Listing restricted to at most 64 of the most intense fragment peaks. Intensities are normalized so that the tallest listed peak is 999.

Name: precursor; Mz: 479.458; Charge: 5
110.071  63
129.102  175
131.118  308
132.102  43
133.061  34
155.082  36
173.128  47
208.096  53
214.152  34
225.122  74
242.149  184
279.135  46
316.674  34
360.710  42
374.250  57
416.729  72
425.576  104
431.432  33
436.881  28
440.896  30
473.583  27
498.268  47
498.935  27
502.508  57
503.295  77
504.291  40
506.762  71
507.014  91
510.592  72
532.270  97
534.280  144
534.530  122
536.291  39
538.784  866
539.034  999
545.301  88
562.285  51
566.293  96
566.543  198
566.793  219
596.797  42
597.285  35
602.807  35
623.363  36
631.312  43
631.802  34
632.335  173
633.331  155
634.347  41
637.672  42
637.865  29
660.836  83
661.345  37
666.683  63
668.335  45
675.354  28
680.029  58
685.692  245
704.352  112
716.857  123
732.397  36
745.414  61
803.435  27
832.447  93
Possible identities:
#1 LQPGSPRKPPMDEKSLEEARK (confidence 99%)
Mods: none
Chemical formula: C102H173N31O33S
Monoisotopic mass: 2392.2533 Da
Matched intensity: 28%
Protein match: Glutathione S-transferase A1 (GSTA1, P08263)
Location: 198-218
Species: Homo sapiens
Ions assigned:
374.250 y3
503.295 y4
632.335 y5
316.674 y5²⁺
745.414 y6
832.447 y7
416.729 y7²⁺
545.301 y9²⁺
602.807 y10²⁺
668.335 y11²⁺
716.857 y12²⁺
510.592 y13³⁺
637.672 y16³⁺
666.683 y17³⁺
685.692 y18³⁺
242.149 b2
129.102 y1-H2O
536.291 y9-H2O²⁺
225.122 b2-NH3
214.152 a2
623.363 int. PGSPRK

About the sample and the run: Sample origin: Homo sapiens. Fragmentation used: HCD.